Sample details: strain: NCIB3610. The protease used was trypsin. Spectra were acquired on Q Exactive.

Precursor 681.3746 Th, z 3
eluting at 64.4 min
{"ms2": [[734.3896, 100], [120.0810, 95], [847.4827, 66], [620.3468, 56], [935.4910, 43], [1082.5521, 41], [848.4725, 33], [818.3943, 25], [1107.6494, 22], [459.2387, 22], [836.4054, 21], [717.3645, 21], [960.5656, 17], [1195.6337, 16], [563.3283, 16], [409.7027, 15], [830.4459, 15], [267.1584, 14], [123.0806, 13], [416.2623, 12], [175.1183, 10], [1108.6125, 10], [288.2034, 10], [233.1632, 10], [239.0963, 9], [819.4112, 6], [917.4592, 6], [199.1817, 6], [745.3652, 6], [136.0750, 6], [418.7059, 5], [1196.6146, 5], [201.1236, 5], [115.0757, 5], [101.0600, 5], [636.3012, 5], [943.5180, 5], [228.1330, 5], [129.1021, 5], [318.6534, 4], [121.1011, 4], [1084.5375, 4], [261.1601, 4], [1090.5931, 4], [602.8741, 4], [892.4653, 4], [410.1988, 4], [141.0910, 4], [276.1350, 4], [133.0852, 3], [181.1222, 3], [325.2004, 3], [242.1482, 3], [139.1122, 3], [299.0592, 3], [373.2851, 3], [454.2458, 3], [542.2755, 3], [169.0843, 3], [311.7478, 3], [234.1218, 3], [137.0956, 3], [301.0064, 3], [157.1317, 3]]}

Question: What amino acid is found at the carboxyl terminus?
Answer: Arginine, i.e. R.

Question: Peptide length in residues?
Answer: Its length is 17 residues.

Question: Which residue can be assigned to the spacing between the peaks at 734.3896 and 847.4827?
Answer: The step is 113.0931; leucine or isoleucine (L/I) has residue mass 113.0841 and matches it.

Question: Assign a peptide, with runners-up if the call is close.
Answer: KENTYVTVFLLNGFQLR
Assignment confidence: 99%
Runners-up: none

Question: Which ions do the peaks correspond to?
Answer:
y_6	734.3896
F immonium	120.0810
y_7	847.4827
y_5	620.3468
b_8	935.4910
b_9	1082.5521
b_7-H2O	818.3943
y_9	1107.6494
b_8-H2O 2+	459.2387
b_7	836.4054
b_6-H2O	717.3645
y_8	960.5656
b_10	1195.6337
y_4	563.3283
b_7-H2O 2+	409.7027
y_7-NH3	830.4459
y_3	416.2623
y_1	175.1183
y_2	288.2034
int. FL-CO	233.1632
b_8-H2O	917.4592
Y immonium	136.0750
b_7 2+	418.7059
int. VT	201.1236
b_5	636.3012
y_8-NH3	943.5180
int. LN	228.1330
b_5 2+	318.6534
int. FL	261.1601
y_9-NH3	1090.5931
b_7-NH3 2+	410.1988
int. FQ	276.1350
int. QL	242.1482

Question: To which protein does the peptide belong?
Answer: RNA-binding protein Hfq (hfq, O31796), residues 16 to 32.

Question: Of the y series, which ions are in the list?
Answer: y1, y2, y3, y4, y5, y6, y7, y8 and y9.

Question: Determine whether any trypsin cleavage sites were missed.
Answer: The enzyme failed to cut after K1, giving a count of 1.